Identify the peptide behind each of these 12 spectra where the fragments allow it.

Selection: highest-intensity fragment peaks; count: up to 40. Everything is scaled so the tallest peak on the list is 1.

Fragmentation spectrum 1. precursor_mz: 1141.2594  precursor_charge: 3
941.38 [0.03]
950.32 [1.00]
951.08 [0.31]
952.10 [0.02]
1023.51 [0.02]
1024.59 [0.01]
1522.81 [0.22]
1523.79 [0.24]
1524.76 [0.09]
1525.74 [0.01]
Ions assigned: 950.32: y18(2+); 1023.51: b9; 1024.59: b9 13C; 1522.81: b14; 1523.79: b14 13C
Sequence: (+229.16)-TSLGSGFGSPSVTDPRPLNPSAYSSTTLPAAR via the M+1 peak (prob. 60%)
Measured neutral mass: 3420.756 Da (M+1 peak)

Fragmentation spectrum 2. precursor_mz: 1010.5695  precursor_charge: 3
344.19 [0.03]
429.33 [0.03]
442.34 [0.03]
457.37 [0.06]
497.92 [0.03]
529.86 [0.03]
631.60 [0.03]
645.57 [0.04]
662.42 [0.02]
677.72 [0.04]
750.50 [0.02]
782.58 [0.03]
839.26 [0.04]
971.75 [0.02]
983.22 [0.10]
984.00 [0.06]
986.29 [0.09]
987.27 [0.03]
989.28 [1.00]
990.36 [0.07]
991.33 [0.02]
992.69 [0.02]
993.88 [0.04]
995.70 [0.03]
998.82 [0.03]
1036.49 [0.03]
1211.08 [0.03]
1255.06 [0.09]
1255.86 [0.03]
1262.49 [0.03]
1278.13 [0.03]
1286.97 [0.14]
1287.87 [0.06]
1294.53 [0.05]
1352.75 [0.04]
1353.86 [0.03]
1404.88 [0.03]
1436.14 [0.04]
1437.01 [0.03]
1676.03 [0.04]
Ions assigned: 344.19: b1; 429.33: a2; 442.34: y4; 457.37: b2; 529.86: b5(2+); 662.42: y6; 677.72: b8(2+); 782.58: b10(2+); 986.29: y19(2+); 1036.49: y10; 1286.97: y22(2+); 1294.53: b20(2+); 1352.75: y13; 1676.03: y16
Sequence: (+229.16)-NIPM(+15.99)K(+229.16)PPTPLLNTTSSLSGYPLGR via the M+1 peak (prob. 85%)
Modified residues: a TMT 6/10/11-plex tag on the N-terminus, oxidation on M4 and a TMT 6/10/11-plex tag on K5
Molecular formula: C130[13C]8H228N32[15N]2O39S
Explained intensity: 25%
Measured neutral mass: 3028.687 Da (M+1 peak)

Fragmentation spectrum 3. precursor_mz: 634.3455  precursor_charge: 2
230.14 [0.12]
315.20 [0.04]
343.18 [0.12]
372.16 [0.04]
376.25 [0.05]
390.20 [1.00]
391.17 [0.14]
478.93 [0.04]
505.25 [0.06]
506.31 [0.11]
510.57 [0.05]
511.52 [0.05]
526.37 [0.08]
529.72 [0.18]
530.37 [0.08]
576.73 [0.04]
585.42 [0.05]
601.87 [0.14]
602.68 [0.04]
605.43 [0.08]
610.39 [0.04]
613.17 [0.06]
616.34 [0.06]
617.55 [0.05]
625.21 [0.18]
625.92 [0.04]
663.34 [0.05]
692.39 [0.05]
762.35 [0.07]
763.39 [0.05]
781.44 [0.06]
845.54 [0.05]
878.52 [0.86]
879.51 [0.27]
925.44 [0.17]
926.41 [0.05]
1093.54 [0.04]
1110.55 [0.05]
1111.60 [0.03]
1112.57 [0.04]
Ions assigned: 315.20: a1; 343.18: b1; 372.16: y4-H2O; 390.20: y4; 391.17: y4 13C; 505.25: y5; 506.31: b2; 605.43: b3; 625.21: parent-H2O(2+); 663.34: y7; 692.39: b4; 762.35: y8; 878.52: b6; 879.51: b6 13C; 925.44: y9; 926.41: y9 13C; 1093.54: b9
Sequence: (+229.16)-IYVSAN(+0.98)SGAR (prob. 99%)
Modified residues: a TMT 6/10/11-plex tag on the N-terminus and deamidation on N6
Molecular formula: C52[13C]4H91N14[15N]O18
Explained intensity: 70%
Measured neutral mass: 1266.676 Da

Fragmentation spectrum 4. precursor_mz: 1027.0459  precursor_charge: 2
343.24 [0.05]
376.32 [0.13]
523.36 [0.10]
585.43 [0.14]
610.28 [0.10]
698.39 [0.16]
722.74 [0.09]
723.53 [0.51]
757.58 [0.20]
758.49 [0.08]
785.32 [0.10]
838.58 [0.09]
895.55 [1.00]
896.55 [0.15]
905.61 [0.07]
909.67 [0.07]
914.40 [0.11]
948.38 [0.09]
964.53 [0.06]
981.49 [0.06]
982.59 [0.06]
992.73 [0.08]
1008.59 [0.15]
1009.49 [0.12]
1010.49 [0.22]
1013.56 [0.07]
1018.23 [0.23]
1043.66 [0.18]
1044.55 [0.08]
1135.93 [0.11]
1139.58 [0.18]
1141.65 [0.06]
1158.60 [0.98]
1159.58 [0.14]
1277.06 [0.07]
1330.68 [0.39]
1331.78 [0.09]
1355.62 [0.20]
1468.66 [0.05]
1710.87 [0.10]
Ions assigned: 343.24: b1; 376.32: y1; 523.36: y2; 585.43: b3; 610.28: y3; 698.39: b4; 723.53: y4; 757.58: a5; 785.32: b5; 838.58: y5; 895.55: y6; 914.40: b6; 1010.49: y7; 1018.23: parent-H2O(2+); 1043.66: b7; 1044.55: b7 13C; 1139.58: y8; 1141.65: b8-NH3; 1158.60: b8; 1159.58: b8 13C; 1330.68: b10; 1331.78: b10 13C; 1355.62: y10; 1468.66: y11; 1710.87: y13
Sequence: (+229.16)-INQLSEEN(+0.98)GDLSFK(+229.16) (prob. 99%)
Modified residues: a TMT 6/10/11-plex tag on the N-terminus, deamidation on N8 and a TMT 6/10/11-plex tag on K14
Molecular formula: C84[13C]8H147N19[15N]2O31
Explained intensity: 81%
Measured neutral mass: 2052.077 Da

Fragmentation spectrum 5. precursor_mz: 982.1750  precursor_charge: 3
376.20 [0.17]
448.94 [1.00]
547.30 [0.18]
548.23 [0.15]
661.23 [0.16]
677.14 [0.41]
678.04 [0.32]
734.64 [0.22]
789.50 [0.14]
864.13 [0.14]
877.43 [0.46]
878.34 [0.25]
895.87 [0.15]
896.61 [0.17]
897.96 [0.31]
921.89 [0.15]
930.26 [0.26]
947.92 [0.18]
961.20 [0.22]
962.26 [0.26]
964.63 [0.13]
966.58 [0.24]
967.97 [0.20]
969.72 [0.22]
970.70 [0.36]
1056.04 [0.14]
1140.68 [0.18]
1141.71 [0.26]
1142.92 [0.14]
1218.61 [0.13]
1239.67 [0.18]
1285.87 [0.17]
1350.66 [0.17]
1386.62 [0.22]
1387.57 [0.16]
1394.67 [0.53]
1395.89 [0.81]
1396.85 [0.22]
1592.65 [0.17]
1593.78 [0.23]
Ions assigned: 376.20: y1; 448.94: y3(2+); 661.23: b4; 677.14: y7(2+); 734.64: y8(2+); 789.50: y9-H2O(2+); 864.13: y10(2+); 877.43: b6; 878.34: b6 13C; 896.61: y3; 1140.68: y5; 1218.61: b9; 1239.67: y6; 1592.65: b12
Sequence: (+229.16)-TSQN(+0.98)SELNNMQDLVEDYK(+229.16)K(+229.16) (prob. 55%) / (+229.16)-TSQ(+0.98)NSELNNMQDLVEDYK(+229.16)K(+229.16) (prob. 30%)
The doubt is over which residue is modified.
Measured neutral mass: 2943.503 Da

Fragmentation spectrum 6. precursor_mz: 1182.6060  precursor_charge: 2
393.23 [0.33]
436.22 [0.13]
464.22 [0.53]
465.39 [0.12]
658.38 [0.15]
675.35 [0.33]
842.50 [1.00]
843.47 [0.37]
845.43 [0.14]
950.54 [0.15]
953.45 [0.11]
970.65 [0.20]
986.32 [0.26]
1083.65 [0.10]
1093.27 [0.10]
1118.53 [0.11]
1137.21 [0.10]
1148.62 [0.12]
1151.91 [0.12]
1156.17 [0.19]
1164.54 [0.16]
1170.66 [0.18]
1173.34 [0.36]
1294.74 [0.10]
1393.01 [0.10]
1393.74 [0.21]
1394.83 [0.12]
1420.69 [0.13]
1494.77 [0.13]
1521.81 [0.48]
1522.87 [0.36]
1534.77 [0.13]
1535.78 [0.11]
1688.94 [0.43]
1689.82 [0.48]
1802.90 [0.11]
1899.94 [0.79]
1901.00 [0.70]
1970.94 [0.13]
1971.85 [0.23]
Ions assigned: 393.23: b1; 436.22: a2; 464.22: b2; 465.39: b2 13C; 658.38: y5 or b4-NH3; 675.35: b4; 842.50: y7; 843.47: y7 13C; 950.54: y18(2+); 953.45: y8-NH3; 970.65: y8; 986.32: y19(2+); 1083.65: y9; 1170.66: y10; 1173.34: parent-H2O(2+); 1393.74: b12; 1394.83: b12 13C; 1420.69: y12; 1521.81: b13; 1522.87: b13 13C; 1534.77: y14; 1535.78: y14 13C; 1688.94: y16; 1689.82: y16 13C; 1802.90: y17 or b16; 1899.94: y18; 1901.00: y18 13C; 1970.94: y19
Sequence: (+229.16)-YAPNPGGGSYSLQPSPC(+57.02)LLR via the M+1 peak (prob. 99%)
Modified residues: a TMT 6/10/11-plex tag on the N-terminus and carbamidomethylation on C17
Molecular formula: C102[13C]4H164N27[15N]O31S
Explained intensity: 84%
Measured neutral mass: 2363.197 Da (M+1 peak)

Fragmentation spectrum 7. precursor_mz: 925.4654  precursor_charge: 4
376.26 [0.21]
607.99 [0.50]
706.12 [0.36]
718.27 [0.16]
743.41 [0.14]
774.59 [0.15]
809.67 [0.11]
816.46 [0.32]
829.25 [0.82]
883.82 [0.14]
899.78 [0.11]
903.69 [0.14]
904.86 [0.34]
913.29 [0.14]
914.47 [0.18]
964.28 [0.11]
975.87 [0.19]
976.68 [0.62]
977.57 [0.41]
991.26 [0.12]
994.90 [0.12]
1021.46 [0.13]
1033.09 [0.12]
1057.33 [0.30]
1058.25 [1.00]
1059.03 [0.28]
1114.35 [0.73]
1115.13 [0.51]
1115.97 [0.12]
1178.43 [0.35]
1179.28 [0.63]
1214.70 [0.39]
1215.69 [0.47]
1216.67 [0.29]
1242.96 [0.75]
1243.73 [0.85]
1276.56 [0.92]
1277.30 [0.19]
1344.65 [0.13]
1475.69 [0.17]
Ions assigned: 607.99: y11(2+); 816.46: y7; 904.86: y23(3+); 976.68: b15(2+); 1058.25: b16(2+); 1114.35: b17(2+); 1178.43: b18(2+); 1214.70: y11; 1242.96: b19(2+); 1344.65: b10-H2O
Sequence: (+229.16)-NMVVN(+0.98)QAQSC(+57.02)PEHIIYIQEPSDVVNSLDLR (prob. 35%) / (+229.16)-N(+0.98)MVVNQAQSC(+57.02)PEHIIYIQEPSDVVNSLDLR (prob. 30%) / (+229.16)-NMVVNQAQ(+0.98)SC(+57.02)PEHIIYIQEPSDVVNSLDLR (prob. 10%) / (+229.16)-NMVVNQ(+0.98)AQSC(+57.02)PEHIIYIQEPSDVVNSLDLR (prob. 5%)
The doubt is over which residue is modified.
Measured neutral mass: 3697.832 Da

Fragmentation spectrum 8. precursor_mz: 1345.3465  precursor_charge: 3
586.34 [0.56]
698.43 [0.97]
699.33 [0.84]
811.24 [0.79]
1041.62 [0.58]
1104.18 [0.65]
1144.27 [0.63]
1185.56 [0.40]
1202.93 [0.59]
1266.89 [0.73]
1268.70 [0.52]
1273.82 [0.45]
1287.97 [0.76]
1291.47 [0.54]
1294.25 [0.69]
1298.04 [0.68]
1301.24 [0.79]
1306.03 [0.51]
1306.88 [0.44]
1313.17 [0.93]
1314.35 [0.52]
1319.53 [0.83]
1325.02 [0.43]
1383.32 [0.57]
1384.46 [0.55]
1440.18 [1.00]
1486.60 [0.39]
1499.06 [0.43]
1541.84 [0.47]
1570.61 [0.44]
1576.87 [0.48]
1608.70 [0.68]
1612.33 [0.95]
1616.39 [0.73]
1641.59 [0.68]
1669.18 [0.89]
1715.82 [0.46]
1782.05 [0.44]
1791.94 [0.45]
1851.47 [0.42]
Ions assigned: 586.34: b3; 698.43: y7; 1041.62: y10; 1268.70: y12; 1383.32: b25(2+); 1440.18: b26(2+); 1782.05: y35(2+)
Sequence: (+229.16)-LQDISELLATGAGLSESEAEPDGDHNITELPQAVAGR via the M+1 peak (prob. 90%)
Modified residues: a TMT 6/10/11-plex tag on the N-terminus
Molecular formula: C168[13C]4H279N46[15N]O64
Explained intensity: 19%
Measured neutral mass: 4033.018 Da (M+1 peak)

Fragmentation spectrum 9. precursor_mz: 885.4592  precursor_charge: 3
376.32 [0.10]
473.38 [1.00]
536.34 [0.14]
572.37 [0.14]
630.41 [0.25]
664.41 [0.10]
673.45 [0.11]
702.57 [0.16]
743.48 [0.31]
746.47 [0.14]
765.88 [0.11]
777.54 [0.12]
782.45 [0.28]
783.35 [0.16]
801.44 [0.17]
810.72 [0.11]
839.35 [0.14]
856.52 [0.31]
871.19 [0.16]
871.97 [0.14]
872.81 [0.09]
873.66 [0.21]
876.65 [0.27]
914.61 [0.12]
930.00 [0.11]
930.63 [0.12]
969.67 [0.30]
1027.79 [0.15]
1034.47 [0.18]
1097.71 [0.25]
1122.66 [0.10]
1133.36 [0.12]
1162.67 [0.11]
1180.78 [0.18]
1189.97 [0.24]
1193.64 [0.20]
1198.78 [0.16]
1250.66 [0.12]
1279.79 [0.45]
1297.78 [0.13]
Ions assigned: 536.34: y4; 664.41: y5; 702.57: y14(2+); 746.47: b17(2+); 777.54: y6; 782.45: b8; 783.35: b8 13C; 801.44: b19-H2O(2+); 810.72: b19(2+); 839.35: b9 or b20(2+); 876.65: y7; 930.00: b22-H2O(2+); 1034.47: y9; 1122.66: b12; 1133.36: b25(2+); 1162.67: y11; 1180.78: b26-H2O(2+); 1189.97: b26(2+); 1193.64: b13; 1250.66: b14
Sequence: (+229.16)-AGGPGAAAGPGEAGPGSGAGTVLQFLTR via the M+1 peak (prob. 90%)
Modified residues: a TMT 6/10/11-plex tag on the N-terminus
Molecular formula: C112[13C]4H186N33[15N]O37
Explained intensity: 41%
Measured neutral mass: 2653.356 Da (M+1 peak)

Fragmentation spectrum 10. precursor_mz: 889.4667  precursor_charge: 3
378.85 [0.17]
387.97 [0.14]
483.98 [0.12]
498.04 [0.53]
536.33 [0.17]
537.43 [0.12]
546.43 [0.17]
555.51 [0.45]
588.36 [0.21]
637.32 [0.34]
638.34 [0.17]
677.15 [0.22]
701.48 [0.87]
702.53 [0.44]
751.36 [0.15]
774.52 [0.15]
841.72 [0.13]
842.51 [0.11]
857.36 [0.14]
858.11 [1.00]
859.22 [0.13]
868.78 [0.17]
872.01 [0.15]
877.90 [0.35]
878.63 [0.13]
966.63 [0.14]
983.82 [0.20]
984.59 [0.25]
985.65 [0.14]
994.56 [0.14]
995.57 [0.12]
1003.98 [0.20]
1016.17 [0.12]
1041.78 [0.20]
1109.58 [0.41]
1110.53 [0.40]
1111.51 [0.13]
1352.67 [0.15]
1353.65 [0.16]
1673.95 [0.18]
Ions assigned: 387.97: y4(2+); 498.04: y6(2+); 536.33: y2; 555.51: y7(2+); 588.36: b4; 637.32: y3; 638.34: y3 13C; 701.48: b5; 702.53: b5 13C; 774.52: y4; 841.72: y14(2+); 966.63: b8-H2O; 983.82: y17(2+); 984.59: b8; 985.65: b8 13C; 994.56: y6; 995.57: y6 13C; 1041.78: b9; 1109.58: y7; 1352.67: y10
Sequence: (+229.16)-TGSILPSVGSSVGSVN(+0.98)GYHTC(+57.02)K(+229.16) (prob. 95%)
Modified residues: a TMT 6/10/11-plex tag on the N-terminus, deamidation on N16, carbamidomethylation on C21 and a TMT 6/10/11-plex tag on K22
Molecular formula: C109[13C]8H190N28[15N]2O38S
Explained intensity: 55%
Measured neutral mass: 2665.378 Da

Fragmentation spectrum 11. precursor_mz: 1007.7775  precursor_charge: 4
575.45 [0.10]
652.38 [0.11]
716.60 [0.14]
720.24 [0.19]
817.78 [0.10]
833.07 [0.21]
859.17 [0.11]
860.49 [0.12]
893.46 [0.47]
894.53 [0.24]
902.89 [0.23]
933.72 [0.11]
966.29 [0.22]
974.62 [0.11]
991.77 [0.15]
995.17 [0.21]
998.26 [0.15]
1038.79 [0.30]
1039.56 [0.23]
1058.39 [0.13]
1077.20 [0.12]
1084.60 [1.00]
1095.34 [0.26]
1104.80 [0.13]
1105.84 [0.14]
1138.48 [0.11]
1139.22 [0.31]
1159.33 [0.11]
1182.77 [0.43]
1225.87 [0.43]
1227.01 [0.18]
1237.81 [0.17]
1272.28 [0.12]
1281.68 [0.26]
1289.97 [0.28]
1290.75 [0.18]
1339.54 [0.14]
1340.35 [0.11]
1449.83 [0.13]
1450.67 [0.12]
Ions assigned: 652.38: b3; 716.60: y6; 720.24: y10(2+); 817.78: y20(3+); 860.49: y21(3+); 893.46: b6 or y22(3+); 902.89: y13(2+); 995.17: y15(2+); 1038.79: y16(2+); 1077.20: b18(2+); 1095.34: y17(2+); 1225.87: y20(2+); 1237.81: b9 or b21(2+); 1289.97: y21(2+); 1339.54: y22(2+); 1449.83: b11; 1450.67: b11 13C
Sequence: (+229.16)-VYC(+57.02)GPSPSC(+57.02)LVQSSSLSNAHIDYTTK(+229.16)PAIIFR via the M+1 peak (prob. 90%)
Modified residues: a TMT 6/10/11-plex tag on the N-terminus, carbamidomethylation on C3, carbamidomethylation on C9 and a TMT 6/10/11-plex tag on K26
Molecular formula: C173[13C]8H286N44[15N]2O53S2
Explained intensity: 42%
Measured neutral mass: 4027.081 Da (M+1 peak)

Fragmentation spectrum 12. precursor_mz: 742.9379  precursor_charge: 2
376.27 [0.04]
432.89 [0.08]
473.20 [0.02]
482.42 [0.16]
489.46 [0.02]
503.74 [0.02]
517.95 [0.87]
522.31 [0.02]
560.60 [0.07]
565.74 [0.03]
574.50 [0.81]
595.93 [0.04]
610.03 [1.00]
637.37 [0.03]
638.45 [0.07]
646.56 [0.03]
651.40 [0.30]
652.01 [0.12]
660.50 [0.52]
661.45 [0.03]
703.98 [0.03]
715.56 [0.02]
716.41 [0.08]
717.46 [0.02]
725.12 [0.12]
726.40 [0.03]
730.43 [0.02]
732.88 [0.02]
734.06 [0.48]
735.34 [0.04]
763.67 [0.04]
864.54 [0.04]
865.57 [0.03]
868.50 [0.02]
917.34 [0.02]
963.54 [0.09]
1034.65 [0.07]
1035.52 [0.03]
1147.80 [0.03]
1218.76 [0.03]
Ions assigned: 432.89: b6(2+); 482.42: b7(2+); 517.95: b8(2+); 522.31: y5; 574.50: b9(2+); 610.03: b10(2+); 660.50: b11(2+); 734.06: parent-H2O(2+); 735.34: b5; 864.54: b6; 865.57: b6 13C; 963.54: b7; 1034.65: b8; 1035.52: b8 13C; 1147.80: b9; 1218.76: b10
Sequence: (+229.16)-VVHAVEVALATF (prob. 99%)
Modified residues: a TMT 6/10/11-plex tag on the N-terminus
Molecular formula: C67[13C]4H114N15[15N]O18
Explained intensity: 77%
Measured neutral mass: 1483.861 Da

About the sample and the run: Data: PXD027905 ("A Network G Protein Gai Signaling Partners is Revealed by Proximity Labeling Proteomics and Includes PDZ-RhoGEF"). Sample source (organism): Homo sapiens. The protein sample was treated with trypsin for digestion. MS instrument: Orbitrap Fusion | fragmentation: CID. Fragment masses are of low resolution, good to about 0.5 m/z.